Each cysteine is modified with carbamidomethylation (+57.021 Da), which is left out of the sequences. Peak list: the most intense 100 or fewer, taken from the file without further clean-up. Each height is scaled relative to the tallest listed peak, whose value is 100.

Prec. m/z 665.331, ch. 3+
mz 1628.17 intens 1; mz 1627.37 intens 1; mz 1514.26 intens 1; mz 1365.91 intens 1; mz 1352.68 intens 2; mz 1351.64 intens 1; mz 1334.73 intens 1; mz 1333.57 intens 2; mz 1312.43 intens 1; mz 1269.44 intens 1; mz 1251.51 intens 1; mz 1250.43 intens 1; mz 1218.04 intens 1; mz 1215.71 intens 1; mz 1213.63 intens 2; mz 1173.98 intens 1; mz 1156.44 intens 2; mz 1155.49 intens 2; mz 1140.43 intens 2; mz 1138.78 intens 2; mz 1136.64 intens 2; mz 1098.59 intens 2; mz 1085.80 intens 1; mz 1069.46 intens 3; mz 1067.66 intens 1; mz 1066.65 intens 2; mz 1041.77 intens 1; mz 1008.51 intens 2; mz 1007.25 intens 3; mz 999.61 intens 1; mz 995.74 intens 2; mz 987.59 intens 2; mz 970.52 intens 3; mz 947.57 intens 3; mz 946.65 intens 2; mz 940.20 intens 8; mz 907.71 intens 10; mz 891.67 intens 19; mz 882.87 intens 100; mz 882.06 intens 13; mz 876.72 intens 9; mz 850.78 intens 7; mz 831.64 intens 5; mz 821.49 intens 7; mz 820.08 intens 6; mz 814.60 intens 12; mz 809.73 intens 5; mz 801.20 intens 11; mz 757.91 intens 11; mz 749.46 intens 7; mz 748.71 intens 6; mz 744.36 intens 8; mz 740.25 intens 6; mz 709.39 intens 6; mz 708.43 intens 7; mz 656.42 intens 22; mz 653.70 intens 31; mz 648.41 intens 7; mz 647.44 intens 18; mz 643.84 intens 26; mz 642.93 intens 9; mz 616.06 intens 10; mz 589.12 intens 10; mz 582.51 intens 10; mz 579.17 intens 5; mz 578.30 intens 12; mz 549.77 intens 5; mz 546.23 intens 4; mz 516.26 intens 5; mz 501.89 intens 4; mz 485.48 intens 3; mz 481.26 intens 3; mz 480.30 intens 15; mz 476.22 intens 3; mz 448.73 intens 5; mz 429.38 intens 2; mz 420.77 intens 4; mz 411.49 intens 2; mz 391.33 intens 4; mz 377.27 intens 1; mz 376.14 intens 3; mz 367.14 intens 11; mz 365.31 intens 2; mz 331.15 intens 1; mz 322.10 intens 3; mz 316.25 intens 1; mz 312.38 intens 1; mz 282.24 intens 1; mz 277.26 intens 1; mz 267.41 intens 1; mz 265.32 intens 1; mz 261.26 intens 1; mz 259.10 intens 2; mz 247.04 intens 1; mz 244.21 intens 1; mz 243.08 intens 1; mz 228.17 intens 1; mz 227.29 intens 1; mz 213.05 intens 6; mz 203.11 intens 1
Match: VLYSNMLGEENTYLWR(+6.02)
Conf.: 0.99
Calculated monoisotopic mass: 1992.9711 Da; Bond coverage: 9 of 15; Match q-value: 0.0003; Protein's organism: Homo sapiens; Residues the ladder does not order: V1-L2, S4-M6, G8-N11
Assignments:
mz,ion
213.05,b2
322.10,y4++
367.14,y2
376.14,b3
480.30,y3
481.26,y3 isotope
549.77,y8-H2O++
578.30,y9-H2O++
643.84,y10++
708.43,b6
744.36,y5
801.20,y13-H2O++ or y13-NH3++
814.60,b14++
821.49,b7
882.87,y14-H2O++ or y14-NH3++
891.67,y14++
907.71,b15++
970.52,y7-NH3

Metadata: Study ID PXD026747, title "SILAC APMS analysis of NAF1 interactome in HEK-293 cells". Material from Homo sapiens was analysed. Recorded for this sample: strain: Flp-In T-REx 293; material: cells; time: 3 h induction. Digestion was done with trypsin. Instrument for these spectra: LTQ Orbitrap Elite. Low-resolution MS/MS; allow 0.5 m/z on fragment masses.